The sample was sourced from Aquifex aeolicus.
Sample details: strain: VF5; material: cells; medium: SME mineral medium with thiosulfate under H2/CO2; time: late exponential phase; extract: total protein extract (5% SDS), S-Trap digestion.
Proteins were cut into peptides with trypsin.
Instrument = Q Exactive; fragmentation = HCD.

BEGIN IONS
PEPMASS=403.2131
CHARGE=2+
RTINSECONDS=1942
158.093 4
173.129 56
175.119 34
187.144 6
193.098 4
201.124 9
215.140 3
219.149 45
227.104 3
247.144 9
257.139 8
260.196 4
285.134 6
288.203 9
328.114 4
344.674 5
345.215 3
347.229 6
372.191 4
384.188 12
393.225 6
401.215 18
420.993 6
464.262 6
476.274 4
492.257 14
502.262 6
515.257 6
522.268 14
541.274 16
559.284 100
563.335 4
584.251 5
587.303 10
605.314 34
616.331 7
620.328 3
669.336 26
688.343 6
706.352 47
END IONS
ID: VFGTPER
P(correct): 99%
Modified residues: none | Molecular formula: C36H56N10O11 | Bonds covered: 5 of 6 | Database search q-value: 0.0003 | Protein match: Large ribosomal subunit protein uL18 (rplR, O67564) | Species: Aquifex aeolicus | Order not fixed by the main ion series: G3-T4
Annotation:
559.284 y5+
706.352 y6+
219.149 a2+
175.119 y1+
401.215 y3+
541.274 y5-H2O+
384.188 y3-NH3+
247.144 b2+
688.343 y6-H2O+
502.262 b5+
344.674 y6-H2O++
158.093 y1-NH3+
227.104 internal PE